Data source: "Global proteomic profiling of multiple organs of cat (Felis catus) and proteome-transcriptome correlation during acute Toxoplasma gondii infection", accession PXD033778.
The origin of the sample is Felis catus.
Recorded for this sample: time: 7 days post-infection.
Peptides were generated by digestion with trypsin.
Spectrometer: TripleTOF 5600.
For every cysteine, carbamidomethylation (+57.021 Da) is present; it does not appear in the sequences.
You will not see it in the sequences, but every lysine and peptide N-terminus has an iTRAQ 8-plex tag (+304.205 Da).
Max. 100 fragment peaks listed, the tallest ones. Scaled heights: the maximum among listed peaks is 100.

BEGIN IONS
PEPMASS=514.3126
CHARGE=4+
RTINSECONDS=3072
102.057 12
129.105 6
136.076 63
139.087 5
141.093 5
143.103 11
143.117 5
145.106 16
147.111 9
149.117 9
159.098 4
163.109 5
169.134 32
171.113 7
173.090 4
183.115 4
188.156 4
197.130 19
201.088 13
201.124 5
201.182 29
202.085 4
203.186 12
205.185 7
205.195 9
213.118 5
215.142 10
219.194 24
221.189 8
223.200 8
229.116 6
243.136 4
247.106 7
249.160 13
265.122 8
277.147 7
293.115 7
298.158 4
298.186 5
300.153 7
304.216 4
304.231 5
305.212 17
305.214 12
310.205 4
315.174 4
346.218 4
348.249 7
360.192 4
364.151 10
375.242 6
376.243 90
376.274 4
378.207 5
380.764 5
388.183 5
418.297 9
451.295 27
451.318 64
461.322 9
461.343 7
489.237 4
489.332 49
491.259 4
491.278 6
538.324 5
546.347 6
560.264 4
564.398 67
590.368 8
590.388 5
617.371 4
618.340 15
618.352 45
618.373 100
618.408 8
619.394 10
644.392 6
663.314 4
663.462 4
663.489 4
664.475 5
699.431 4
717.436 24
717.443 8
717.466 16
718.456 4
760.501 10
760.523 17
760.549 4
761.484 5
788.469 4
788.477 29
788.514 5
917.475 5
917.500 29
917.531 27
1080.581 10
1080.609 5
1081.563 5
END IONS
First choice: ALEVAEYLTPVLK
Assignment confidence: 99%
Modified residues: only the fixed ones
Theoretical neutral mass: 2053.2285 Da
Error: -3.5 ppm
Backbone bonds with an ion: 11 of 12
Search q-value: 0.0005
Protein match: Ubiquitin-like-conjugating enzyme ATG3 (ATG3, A0ABI7X8A8)
Residues: 12-24
Fragment matches: 136.076 -> imm Y | 143.117 -> internal VA-CO | 171.113 -> internal VA | 173.090 -> internal AE-CO | 201.088 -> internal AE | 201.124 -> internal EV-CO | 229.116 -> internal EV | 300.153 -> internal EVA | 305.212 -> intact tag | 348.249 -> a(1) | 364.151 -> internal AEY | 376.243 -> b(1) | 380.764 -> y(4)²⁺ | 451.318 -> y(1) | 461.343 -> a(2) | 489.332 -> b(2) | 564.398 -> y(2) | 590.388 -> a(3) | 618.373 -> b(3) | 663.462 -> y(3) | 699.431 -> b(4)-H2O | 717.443 -> b(4) | 760.523 -> y(4) | 788.477 -> b(5) | 917.531 -> b(6) | 1080.581 -> b(7)